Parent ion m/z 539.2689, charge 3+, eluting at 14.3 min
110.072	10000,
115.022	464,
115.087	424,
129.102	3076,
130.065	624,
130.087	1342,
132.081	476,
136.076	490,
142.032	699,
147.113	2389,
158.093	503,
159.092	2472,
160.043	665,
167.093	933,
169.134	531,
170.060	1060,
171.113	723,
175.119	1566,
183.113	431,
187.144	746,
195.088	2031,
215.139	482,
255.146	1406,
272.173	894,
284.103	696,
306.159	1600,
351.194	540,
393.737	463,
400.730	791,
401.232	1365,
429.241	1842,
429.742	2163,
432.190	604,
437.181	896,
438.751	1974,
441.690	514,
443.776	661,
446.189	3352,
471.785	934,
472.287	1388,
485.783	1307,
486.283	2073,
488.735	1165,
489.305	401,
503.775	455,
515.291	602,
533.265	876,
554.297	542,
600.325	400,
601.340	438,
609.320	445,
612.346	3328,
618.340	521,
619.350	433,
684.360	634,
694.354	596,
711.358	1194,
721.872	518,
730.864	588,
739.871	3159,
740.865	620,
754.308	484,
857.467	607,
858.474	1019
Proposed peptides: {"HGGEQTSH[Carbamidomethyl]IPSGVPR": "65%"}
Neutral mass: 1614.785 Da
Matched peaks:
110.072	10000 (imm. H),
115.022	464 (none),
115.087	424 (none),
129.102	3076 (none),
130.065	624 (none),
130.087	1342 (none),
132.081	476 (none),
136.076	490 (none),
142.032	699 (none),
147.113	2389 (none),
158.093	503 (y(1)-NH3),
159.092	2472 (none),
160.043	665 (none),
167.093	933 (a(2)),
169.134	531 (none),
170.060	1060 (none),
171.113	723 (none),
175.119	1566 (y(1)),
183.113	431 (none),
187.144	746 (none),
195.088	2031 (b(2)),
215.139	482 (none),
255.146	1406 (y(2)-NH3),
272.173	894 (y(2)),
284.103	696 (none),
306.159	1600 (none),
351.194	540 (none),
393.737	463 (none),
400.730	791 (none),
401.232	1365 (none),
429.241	1842 (none),
429.742	2163 (none),
432.190	604 (none),
437.181	896 (b(8)-H2O++),
438.751	1974 (none),
441.690	514 (none),
443.776	661 (none),
446.189	3352 (b(8)++),
471.785	934 (none),
472.287	1388 (none),
485.783	1307 (none),
486.283	2073 (none),
488.735	1165 (none),
489.305	401 (none),
503.775	455 (y(9)++),
515.291	602 (y(5)),
533.265	876 (precursor-H2O+++),
554.297	542 (y(10)++),
600.325	400 (none),
601.340	438 (none),
609.320	445 (y(11)-H2O++),
612.346	3328 (y(6)),
618.340	521 (none),
619.350	433 (none),
684.360	634 (none),
694.354	596 (none),
711.358	1194 (y(13)++),
721.872	518 (none),
730.864	588 (y(14)-H2O++),
739.871	3159 (y(14)++),
740.865	620 (none),
754.308	484 (none),
857.467	607 (none),
858.474	1019 (none)

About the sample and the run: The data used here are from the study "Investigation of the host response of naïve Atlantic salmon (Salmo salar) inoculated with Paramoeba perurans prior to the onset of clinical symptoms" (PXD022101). The material is from Salmo salar. Sample details: material: blood serum. The digestion used trypsin. Mass spectrometer: Q Exactive. Fragmentation method: HCD.